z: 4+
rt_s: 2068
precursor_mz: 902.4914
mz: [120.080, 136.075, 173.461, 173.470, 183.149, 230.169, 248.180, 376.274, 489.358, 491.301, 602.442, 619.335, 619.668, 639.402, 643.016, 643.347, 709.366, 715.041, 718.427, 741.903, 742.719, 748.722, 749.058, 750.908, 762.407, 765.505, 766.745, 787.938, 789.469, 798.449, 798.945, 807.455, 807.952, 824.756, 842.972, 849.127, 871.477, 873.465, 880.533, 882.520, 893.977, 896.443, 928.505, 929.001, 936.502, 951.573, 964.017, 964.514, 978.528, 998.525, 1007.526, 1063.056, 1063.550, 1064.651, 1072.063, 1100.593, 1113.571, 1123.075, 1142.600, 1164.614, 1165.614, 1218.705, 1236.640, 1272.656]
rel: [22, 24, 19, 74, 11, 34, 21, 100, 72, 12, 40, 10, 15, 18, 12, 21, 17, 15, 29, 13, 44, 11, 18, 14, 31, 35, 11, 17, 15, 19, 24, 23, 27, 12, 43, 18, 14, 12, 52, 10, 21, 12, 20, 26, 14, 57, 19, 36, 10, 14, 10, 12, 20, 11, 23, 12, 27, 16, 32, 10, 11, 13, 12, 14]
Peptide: (+229.16)-QAILIGHHGENTIAGNASQ(+0.98)TVEALADYLIK(+229.16) (weak, 60%); else (+229.16)-QAILIGHHGENTIAGN(+0.98)ASQTVEALADYLIK(+229.16) (very weak, 30%)
The site of the modification is ambiguous.
Protein's organism: Chaetomium thermophilum | Observed mass: 3605.936 Da
Peak annotations, taking the likeliest candidate: 136.075 Y immonium | 230.169 cleaved tag | 376.274 y1 | 489.358 y2 | 602.442 y3 | 619.335 b16+++ | 619.668 b16+++ 13C | 643.016 b17+++ | 643.347 b17+++ 13C | 715.041 b19+++ | 741.903 b12-H2O++ | 748.722 b20+++ | 749.058 b20+++ 13C | 750.908 b12++ | 765.505 y4 | 798.449 b13-H2O++ | 798.945 b13-NH3++ | 807.455 b13++ | 807.952 b13++ 13C | 824.756 b22+++ | 842.972 b14++ | 871.477 b15++ | 880.533 y5 | 928.505 b16++ | 929.001 b16++ 13C | 951.573 y6 | 964.017 b17++ | 964.514 b17++ 13C | 998.525 b18-H2O++ | 1007.526 b18++ | 1063.056 b19-H2O++ | 1063.550 b19-NH3++ | 1064.651 y7 | 1072.063 b19++ | 1113.571 b20-H2O++ | 1236.640 b22++

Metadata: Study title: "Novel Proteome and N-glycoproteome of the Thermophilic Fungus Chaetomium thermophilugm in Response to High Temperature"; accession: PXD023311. Sampled organism(s): Thermochaetoides thermophila. Mycelium ground in liquid nitrogen, phenol extraction, trypsin digestion, TMT-10plex labelling, high-pH reversed-phase fractionation; HILIC glycopeptide enrichment with PNGase F deglycosylation; nanoLC-MS/MS data-dependent acquisition on Orbitrap. The sample: strain: CGMCC 3.17990; material: mycelium; medium: CCM medium; time: 3 days growth; temperature: 30, 50 and 55 °C mixed in one TMT set; fraction: 7. The digesting enzyme was trypsin. The mass spectrometer used was Q Exactive Plus, with HCD as the fragmentation method.